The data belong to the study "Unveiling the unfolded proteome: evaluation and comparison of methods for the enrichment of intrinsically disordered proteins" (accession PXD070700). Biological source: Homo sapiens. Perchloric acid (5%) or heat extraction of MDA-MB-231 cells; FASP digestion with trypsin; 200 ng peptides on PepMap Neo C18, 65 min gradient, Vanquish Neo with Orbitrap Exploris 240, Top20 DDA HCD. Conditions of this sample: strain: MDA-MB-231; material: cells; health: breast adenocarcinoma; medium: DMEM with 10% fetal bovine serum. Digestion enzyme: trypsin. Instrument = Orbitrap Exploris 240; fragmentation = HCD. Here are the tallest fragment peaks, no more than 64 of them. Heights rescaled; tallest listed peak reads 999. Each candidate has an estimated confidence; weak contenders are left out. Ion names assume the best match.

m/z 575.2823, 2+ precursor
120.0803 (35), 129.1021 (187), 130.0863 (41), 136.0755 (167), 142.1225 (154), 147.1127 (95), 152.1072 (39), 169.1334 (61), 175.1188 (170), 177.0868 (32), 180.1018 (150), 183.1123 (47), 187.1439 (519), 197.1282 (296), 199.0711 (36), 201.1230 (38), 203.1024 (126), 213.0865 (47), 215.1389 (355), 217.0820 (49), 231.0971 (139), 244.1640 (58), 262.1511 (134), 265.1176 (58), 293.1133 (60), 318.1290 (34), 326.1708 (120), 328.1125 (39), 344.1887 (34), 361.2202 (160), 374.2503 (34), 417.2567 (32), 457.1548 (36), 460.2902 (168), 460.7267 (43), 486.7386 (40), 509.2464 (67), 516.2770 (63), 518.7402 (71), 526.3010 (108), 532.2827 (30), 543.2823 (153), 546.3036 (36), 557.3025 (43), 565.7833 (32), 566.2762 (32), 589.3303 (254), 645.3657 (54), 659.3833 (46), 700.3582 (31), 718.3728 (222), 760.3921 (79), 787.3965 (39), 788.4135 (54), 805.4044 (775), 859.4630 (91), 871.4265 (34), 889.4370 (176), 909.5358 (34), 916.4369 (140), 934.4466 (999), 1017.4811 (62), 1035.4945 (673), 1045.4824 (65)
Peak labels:
147.1127	y1
417.2567	y3
532.2827	y4
645.3657	y5
760.3921	y6
889.4370	y7
518.7402	y8²⁺
129.1021	y1-H2O
130.0863	y1-NH3
871.4265	y7-H2O
486.7386	y8-CH4SO²⁺
197.1282	b2-CH4SO
326.1708	b3-CH4SO
543.2823	precursor-CH4SO²⁺
566.2762	precursor-H2O²⁺
Suggested sequence: LM(ox)EDLDRNK - good
Chemical formula: C46H80N14O18S
Precursor error: +0.4 ppm
Bond coverage: 7 of 8
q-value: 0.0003
Taxon: Homo sapiens
Measured neutral mass: 1148.550 Da
Residues the ladder does not order: R7-N8
Likely also present: ITESEEVVSR/2 at m/z 574.80, with y1 175.1188, b2 215.1389, y2 262.1511, y3 361.2202, y4 460.2902, y5 589.3303, y6 718.3728, y7 805.4044, y8 934.4466, y9 1035.4945